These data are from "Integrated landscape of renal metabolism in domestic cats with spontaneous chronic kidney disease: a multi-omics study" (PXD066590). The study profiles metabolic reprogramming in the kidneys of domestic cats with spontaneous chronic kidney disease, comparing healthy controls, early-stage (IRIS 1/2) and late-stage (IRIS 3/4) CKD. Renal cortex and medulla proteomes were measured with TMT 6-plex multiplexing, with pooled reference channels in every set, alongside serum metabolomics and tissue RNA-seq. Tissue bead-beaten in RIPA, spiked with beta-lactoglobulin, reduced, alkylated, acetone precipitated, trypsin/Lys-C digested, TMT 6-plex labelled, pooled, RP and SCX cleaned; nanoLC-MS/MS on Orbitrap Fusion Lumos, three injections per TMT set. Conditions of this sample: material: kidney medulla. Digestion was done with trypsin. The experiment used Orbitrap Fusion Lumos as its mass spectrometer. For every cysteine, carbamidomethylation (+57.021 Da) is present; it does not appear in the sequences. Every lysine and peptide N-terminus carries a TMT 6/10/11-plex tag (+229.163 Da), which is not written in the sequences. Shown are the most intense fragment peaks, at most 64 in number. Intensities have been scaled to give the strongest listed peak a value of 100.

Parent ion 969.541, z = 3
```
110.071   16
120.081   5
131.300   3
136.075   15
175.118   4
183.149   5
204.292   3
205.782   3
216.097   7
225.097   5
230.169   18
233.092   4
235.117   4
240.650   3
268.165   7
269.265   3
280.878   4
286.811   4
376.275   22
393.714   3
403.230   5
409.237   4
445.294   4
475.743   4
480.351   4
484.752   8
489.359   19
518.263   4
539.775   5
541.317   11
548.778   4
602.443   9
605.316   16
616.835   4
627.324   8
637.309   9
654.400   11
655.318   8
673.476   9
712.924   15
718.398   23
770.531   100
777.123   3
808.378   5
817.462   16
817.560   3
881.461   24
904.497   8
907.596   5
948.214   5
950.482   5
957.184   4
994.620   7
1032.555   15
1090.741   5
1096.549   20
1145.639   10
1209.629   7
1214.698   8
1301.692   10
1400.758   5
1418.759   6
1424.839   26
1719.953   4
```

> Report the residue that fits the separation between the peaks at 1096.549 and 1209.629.
With a residue mass of 113.084, leucine or isoleucine (L/I) matches the gap of 113.080.

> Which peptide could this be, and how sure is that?
M[Oxidation]LDLYSQISSVPIGYSHPALLK
Est. probability: 0.99

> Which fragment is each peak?
| m/z | ion |
|---|---|
| 770.53 | y5 |
| 1424.84 | y11 |
| 881.46 | b5 |
| 718.40 | b4 |
| 376.28 | y1 |
| 1096.55 | b7 |
| 489.36 | y2 |
| 230.17 | whole tag |
| 605.32 | b3 |
| 817.46 | b5-64 |
| 110.07 | Imm-H |
| 136.08 | Imm-Y |
| 712.92 | y11^2+ |
| 1032.56 | b7-64 |
| 541.32 | b3-64 |
| 654.40 | b4-64 |
| 1145.64 | b8-64 |
| 673.48 | y4 |
| 602.44 | y3 |
| 904.50 | b6-64 |
| 655.32 | internal PIGYSH |
| 1214.70 | y9 |
| 994.62 | y7 |
| 216.10 | internal SQ |
| 1209.63 | b8 |
| 268.17 | internal PIG |
| 1418.76 | b11-64 |
| 950.48 | b6-18 |
| 907.60 | y6 |
| 225.10 | internal SH |
| 235.12 | internal HP |

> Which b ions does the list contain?
b3, b4, b5, b7 and b8.

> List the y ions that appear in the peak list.
y1, y2, y3, y4, y5, y6, y7, y9 and y11.

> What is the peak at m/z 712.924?
The signal at m/z 712.924 is annotated y11^2+: the last 11 residues (PIGYSHPALLK), charge 2+.